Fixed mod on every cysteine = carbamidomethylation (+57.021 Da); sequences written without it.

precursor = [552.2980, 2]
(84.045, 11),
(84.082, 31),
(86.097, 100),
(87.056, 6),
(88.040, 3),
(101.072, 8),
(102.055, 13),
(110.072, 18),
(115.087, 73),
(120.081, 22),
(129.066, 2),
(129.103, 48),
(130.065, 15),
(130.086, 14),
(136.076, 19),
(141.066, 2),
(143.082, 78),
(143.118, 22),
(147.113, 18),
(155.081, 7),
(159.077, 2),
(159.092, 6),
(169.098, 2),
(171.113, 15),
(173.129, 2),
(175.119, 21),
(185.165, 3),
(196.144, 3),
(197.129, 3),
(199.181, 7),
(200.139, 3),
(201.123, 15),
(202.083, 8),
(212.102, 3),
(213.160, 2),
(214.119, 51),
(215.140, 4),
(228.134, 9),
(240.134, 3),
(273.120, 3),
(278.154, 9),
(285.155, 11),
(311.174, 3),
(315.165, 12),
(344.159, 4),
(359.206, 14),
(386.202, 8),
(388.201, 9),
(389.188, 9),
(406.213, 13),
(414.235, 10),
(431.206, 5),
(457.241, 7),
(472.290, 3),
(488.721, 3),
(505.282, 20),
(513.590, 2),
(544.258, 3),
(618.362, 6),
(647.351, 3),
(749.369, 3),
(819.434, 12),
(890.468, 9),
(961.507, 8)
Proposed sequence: (carb)-VAASNIVQMK (very high)
Modified residues: carbamylation on the N-terminus | Calculated mass: 1102.5805 Da | Error: +0.9 ppm | Intensity explained: 71% | Taxon: Homo sapiens | Measured neutral mass: 1102.581 Da
Assignments:
(84.045, 11) (immonium Q-NH3),
(84.082, 31) (immonium K-NH3),
(86.097, 100) (immonium L/I),
(87.056, 6) (immonium N),
(88.040, 3) (n/a),
(101.072, 8) (immonium Q),
(102.055, 13) (n/a),
(110.072, 18) (n/a),
(115.087, 73) (a_1),
(120.081, 22) (n/a),
(129.066, 2) (n/a),
(129.103, 48) (y_1-H2O),
(130.065, 15) (n/a),
(130.086, 14) (y_1-NH3),
(136.076, 19) (n/a),
(141.066, 2) (internal AS-H2O),
(143.082, 78) (b_1),
(143.118, 22) (n/a),
(147.113, 18) (y_1),
(155.081, 7) (n/a),
(159.077, 2) (internal AS),
(159.092, 6) (n/a),
(169.098, 2) (n/a),
(171.113, 15) (n/a),
(173.129, 2) (n/a),
(175.119, 21) (n/a),
(185.165, 3) (internal IV-CO),
(196.144, 3) (n/a),
(197.129, 3) (n/a),
(199.181, 7) (n/a),
(200.139, 3) (internal NI-CO),
(201.123, 15) (n/a),
(202.083, 8) (internal SN),
(212.102, 3) (n/a),
(213.160, 2) (internal IV),
(214.119, 51) (b_2),
(215.140, 4) (n/a),
(228.134, 9) (internal NI),
(240.134, 3) (n/a),
(273.120, 3) (internal ASN),
(278.154, 9) (y_2),
(285.155, 11) (b_3),
(311.174, 3) (n/a),
(315.165, 12) (internal SNI),
(344.159, 4) (internal AASN),
(359.206, 14) (n/a),
(386.202, 8) (internal ASNI),
(388.201, 9) (y_3-H2O),
(389.188, 9) (y_3-NH3),
(406.213, 13) (y_3),
(414.235, 10) (internal SNIV),
(431.206, 5) (n/a),
(457.241, 7) (n/a),
(472.290, 3) (n/a),
(488.721, 3) (n/a),
(505.282, 20) (y_4),
(513.590, 2) (n/a),
(544.258, 3) (n/a),
(618.362, 6) (y_5),
(647.351, 3) (n/a),
(749.369, 3) (n/a),
(819.434, 12) (y_7),
(890.468, 9) (y_8),
(961.507, 8) (y_9)

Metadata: The biological material was derived from Homo sapiens. Conditions of this sample: material: lung tissue; clinical group: lung squamous cell carcinoma tumor; method: label-free LC-MS/MS, Q Exactive, basic reversed-phase fractionation; fraction: bRPLC fraction 03. Proteins were digested with trypsin. Fragmentation was done with HCD.